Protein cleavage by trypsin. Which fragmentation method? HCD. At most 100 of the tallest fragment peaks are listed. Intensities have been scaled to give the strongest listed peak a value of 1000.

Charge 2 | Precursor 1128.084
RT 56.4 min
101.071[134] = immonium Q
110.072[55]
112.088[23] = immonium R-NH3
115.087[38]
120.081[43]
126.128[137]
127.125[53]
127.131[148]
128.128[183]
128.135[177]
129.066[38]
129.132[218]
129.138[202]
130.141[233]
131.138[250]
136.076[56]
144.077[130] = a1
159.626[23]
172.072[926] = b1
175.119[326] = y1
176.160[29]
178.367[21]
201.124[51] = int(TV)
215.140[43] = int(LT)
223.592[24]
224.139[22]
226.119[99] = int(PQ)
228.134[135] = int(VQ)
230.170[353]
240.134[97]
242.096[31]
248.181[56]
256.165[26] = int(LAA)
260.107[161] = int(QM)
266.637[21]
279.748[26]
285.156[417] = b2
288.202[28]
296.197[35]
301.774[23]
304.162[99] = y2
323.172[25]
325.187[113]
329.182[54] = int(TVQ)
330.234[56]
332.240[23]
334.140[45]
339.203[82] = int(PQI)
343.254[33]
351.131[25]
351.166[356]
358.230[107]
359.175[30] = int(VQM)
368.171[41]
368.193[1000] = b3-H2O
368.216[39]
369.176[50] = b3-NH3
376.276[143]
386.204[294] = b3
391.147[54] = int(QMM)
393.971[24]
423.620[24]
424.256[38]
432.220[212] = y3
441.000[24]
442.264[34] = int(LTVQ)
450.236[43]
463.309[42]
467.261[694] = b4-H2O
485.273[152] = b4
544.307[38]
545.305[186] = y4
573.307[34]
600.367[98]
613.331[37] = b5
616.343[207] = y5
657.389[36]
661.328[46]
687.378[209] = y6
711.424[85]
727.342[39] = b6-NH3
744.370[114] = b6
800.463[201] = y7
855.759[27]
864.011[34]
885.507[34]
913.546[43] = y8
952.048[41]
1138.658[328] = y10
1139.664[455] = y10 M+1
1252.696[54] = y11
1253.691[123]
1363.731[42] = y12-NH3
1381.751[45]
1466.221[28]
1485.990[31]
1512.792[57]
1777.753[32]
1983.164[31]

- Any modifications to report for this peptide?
  Yes, specifically carbamylation on the N-terminus.

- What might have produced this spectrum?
  #1 [Carbamyl]-QLTVQMMQNPQILAALQER: 0.99

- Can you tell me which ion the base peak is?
  The peak at m/z 368.193 is b3-H2O: the first 3 residues (QLT), charge 1+ after loss of water.

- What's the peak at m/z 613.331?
  You are looking at b5 at m/z 613.331, which corresponds to the first 5 residues (QLTVQ), charge 1+.

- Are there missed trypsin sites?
  Zero.